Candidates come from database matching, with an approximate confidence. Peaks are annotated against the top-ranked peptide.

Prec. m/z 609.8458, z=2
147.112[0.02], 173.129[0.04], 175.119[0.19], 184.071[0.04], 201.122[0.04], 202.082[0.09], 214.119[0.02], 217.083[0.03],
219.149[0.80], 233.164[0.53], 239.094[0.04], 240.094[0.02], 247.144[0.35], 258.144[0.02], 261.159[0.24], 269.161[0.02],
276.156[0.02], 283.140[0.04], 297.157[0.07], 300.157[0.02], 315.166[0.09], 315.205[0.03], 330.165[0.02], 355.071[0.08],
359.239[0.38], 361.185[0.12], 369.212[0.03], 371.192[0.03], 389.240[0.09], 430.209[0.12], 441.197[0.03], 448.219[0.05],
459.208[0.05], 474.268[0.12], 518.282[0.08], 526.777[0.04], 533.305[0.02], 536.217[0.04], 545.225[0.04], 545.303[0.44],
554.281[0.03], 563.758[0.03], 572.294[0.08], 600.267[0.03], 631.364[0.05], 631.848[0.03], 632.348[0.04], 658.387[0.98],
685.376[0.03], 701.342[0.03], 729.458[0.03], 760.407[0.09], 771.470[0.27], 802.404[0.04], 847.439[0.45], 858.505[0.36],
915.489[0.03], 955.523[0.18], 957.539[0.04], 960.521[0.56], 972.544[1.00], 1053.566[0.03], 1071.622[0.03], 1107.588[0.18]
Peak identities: 173.129 -> int(SI-CO); 175.119 -> y1; 184.071 -> int(NS-H2O); 201.122 -> int(SI); 202.082 -> int(NS); 214.119 -> int(VN); 219.149 -> a2; 247.144 -> b2; 297.157 -> int(NSI-H2O); 300.157 -> int(LAD); 315.166 -> int(NSI); 359.239 -> y3; 361.185 -> b3; 371.192 -> int(LADA); 430.209 -> b4-H2O; 448.219 -> b4; 474.268 -> y4; 545.303 -> y5; 658.387 -> y6; 771.470 -> y7; 858.505 -> y8; 955.523 -> y9-NH3; 972.544 -> y9; 1071.622 -> y10
Sequence: FVNSILADAIR (confidence 0.99)
PTMs: none; Chemical formula: C55H91N15O16; Mass error: +0.2 ppm; Explained intensity: 64%; Bonds covered: 9 of 10; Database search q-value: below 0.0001; Protein match: Type IV-A pilus assembly ATPase PilB (B9G79_11295, A0A1Z3N9H4); Neutral mass: 1217.677 Da; Order not shown by the fragments: A9-I10
Likely co-fragmented peptide: IFISELELEK, charge 2, m/z 610.84; its peaks: 147.112 -> y1; 261.159 -> b2; 276.156 -> y2; 389.240 -> y3; 518.282 -> y4; 631.364 -> y5; 760.407 -> y6; 847.439 -> y7; 960.521 -> y8; 1107.588 -> y9

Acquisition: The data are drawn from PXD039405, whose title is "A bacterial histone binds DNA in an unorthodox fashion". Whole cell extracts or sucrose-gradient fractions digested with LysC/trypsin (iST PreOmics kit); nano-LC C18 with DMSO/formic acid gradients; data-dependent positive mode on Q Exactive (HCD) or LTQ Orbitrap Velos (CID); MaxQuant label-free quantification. Digestion of the proteins employed trypsin. Fragmentation mode: HCD.